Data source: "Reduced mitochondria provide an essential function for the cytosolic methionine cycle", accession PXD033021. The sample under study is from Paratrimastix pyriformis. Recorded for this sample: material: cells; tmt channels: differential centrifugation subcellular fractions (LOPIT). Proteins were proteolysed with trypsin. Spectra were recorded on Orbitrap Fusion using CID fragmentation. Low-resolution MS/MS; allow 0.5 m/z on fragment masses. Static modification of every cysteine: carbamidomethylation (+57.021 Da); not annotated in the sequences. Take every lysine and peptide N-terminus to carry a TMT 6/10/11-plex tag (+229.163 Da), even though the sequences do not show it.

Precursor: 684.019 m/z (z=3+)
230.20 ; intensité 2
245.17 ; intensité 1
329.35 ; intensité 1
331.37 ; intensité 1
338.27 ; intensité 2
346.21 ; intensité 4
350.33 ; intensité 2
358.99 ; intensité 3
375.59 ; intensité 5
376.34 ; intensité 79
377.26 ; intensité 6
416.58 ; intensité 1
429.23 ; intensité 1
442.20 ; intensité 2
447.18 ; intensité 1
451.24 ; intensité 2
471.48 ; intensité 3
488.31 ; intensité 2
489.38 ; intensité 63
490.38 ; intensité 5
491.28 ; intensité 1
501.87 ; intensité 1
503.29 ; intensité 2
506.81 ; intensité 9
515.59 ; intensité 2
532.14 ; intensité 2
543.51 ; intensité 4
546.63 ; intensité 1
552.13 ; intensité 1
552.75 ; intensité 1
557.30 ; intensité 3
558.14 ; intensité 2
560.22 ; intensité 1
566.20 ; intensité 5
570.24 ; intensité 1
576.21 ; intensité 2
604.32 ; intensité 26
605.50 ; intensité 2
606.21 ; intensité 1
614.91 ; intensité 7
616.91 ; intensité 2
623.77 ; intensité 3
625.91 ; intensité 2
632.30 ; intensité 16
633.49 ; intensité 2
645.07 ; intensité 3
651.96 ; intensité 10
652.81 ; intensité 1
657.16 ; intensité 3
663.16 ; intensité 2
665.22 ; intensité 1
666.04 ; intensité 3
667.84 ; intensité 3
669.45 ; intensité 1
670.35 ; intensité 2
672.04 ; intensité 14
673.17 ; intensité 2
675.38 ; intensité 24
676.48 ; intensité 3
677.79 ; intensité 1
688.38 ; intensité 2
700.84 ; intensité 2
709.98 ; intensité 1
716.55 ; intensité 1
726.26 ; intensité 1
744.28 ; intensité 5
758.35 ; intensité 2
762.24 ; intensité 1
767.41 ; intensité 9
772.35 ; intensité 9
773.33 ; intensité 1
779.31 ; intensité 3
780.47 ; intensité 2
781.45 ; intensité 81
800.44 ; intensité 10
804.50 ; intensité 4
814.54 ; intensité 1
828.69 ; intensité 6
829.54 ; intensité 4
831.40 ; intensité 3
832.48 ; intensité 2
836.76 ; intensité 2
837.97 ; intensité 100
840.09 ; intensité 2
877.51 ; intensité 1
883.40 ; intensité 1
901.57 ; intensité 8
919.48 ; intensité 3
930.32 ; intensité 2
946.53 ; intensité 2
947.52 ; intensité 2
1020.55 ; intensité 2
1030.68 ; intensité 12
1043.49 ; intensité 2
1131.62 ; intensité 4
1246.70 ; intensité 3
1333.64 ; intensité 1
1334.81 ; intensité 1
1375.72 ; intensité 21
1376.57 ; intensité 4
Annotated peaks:
  376.34 y1
  489.38 y2
  675.38 y3
  338.27 y3^2+
  804.50 y4
  919.48 y5
  632.30 b4
  800.44 b6
  1030.68 b8
  1131.62 b9
  1246.70 b10
  623.77 b10^2+
  1375.72 b11
  781.45 b12^2+
  837.97 b13^2+
  471.48 y2-H2O
  506.81 b8-H2O^2+
  557.30 b9-H2O^2+
  614.91 b10-H2O^2+
  604.32 a4
  772.35 b12-H2O^2+ or a6
  901.57 b7 or y5-H2O
  377.26 y1 M+1
  490.38 y2 M+1
  633.49 b4 M+1
  676.48 y3 M+1
  1376.57 b11 M+1
Rank 1: TGDEPATETDQ[+0.9840]WLK (0.99)
Formula: C84[13C]8H142N18[15N]2O32 | Calculated monoisotopic mass: 2049.0308 Da | Bonds covered: 8 of 13 | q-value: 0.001 | Taxon: Paratrimastix pyriformis | Neutral mass: 2049.035 Da | Residues whose order the peaks leave open: T1-E4, P5-A6, T7-E8